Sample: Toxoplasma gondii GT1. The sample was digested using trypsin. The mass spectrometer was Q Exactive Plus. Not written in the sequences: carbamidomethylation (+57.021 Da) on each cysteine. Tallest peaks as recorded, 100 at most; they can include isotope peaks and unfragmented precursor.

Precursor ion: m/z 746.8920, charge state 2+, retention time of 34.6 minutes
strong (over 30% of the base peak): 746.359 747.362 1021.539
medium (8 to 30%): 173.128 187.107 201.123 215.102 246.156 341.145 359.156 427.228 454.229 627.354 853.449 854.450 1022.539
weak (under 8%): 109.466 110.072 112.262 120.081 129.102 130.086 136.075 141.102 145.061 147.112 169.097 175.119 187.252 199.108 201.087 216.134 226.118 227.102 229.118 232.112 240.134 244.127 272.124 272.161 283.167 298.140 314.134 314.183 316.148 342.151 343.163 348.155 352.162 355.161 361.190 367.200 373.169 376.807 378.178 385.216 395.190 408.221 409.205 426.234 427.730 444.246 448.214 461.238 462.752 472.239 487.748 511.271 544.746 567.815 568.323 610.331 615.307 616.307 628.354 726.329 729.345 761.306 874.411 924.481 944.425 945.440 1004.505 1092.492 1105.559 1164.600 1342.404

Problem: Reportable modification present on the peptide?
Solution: None to report.

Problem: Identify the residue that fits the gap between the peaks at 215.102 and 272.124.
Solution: Subtraction gives 57.022, which matches the residue mass of glycine (G) (57.021).

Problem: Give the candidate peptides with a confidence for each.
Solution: DVGSLPAPEPQQVR
Match confidence: almost certain, 99%

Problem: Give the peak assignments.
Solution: 141.102 (internal-PA-CO), 145.061 (internal-GS), 169.097 (internal-PA), 173.128 (internal-SL-CO), 175.119 (y1), 187.107 (a2), 199.108 (internal-PE-CO), 201.123 (internal-SL), 215.102 (b2), 226.118 (internal-PQ), 227.102 (internal-PE), 244.127 (a3), 272.124 (b3), 298.140 (internal-APE), 341.145 (b4-H2O), 342.151 (b4-H2O iso1), 355.161 (internal-EPQ), 359.156 (b4), 385.216 (y3-NH3), 395.190 (internal-PAPE), 427.228 (y7++), 427.730 (y7++ iso1), 444.246 (a5), 454.229 (b5-H2O), 462.752 (y8++), 472.239 (b5), 511.271 (y9++), 567.815 (y10++), 610.331 (y5-NH3), 627.354 (y5), 628.354 (y5 iso1), 853.449 (y7), 854.450 (y7 iso1), 924.481 (y8), 1004.505 (y9-NH3), 1021.539 (y9), 1022.539 (y9 iso1)

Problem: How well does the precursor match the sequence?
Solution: m/z calculated: 746.8914. Resulting error: +0.9 ppm.